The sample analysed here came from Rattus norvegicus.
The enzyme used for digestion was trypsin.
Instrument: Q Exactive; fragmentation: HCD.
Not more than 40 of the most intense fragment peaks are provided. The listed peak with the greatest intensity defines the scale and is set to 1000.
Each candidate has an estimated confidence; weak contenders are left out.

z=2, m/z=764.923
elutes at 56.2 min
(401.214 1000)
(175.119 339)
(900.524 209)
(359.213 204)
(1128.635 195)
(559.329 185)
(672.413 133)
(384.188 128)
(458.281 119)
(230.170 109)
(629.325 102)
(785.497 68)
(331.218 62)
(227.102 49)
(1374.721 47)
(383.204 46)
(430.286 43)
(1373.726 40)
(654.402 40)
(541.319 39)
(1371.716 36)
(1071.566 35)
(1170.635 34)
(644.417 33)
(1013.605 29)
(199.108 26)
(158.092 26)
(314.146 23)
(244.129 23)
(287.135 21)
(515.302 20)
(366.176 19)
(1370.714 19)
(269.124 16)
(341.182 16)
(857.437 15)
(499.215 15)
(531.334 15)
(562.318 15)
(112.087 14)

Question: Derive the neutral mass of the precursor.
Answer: 1527.831 Da; that is (m/z − 1.00728) times 2.

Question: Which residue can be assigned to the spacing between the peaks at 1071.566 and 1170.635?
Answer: The residue mass of valine (V) is 99.068, which matches the gap of 99.069.

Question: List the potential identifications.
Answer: (tmt)-EVTILDLDPER (prob. 0.99)

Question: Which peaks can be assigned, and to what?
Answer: 112.087 (imm(R-17)), 158.092 (y1-17), 175.119 (y1), 199.108 (int(PE-28)), 227.102 (int(PE)), 230.170 (intact tag), 287.135 (y2-17), 331.218 (a1), 359.213 (b1), 383.204 (y3-18), 384.188 (y3-17), 401.214 (y3), 430.286 (a2), 458.281 (b2), 499.215 (y4-17), 531.334 (a3), 541.319 (b3-18), 559.329 (b3), 629.325 (y5), 644.417 (a4), 654.402 (b4-18), 672.413 (b4), 785.497 (b5), 857.437 (y7), 900.524 (b6), 1013.605 (b7), 1071.566 (y9), 1128.635 (b8), 1170.635 (y10)

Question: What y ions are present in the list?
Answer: y1, y3, y5, y7, y9 and y10.

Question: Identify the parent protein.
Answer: Tenascin XB (Tnxb, A0A8I6AJ44), residues 1861 to 1871 (not unique: other genes encoding it, 2).

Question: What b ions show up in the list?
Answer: b1, b2, b3, b4, b5, b6, b7 and b8.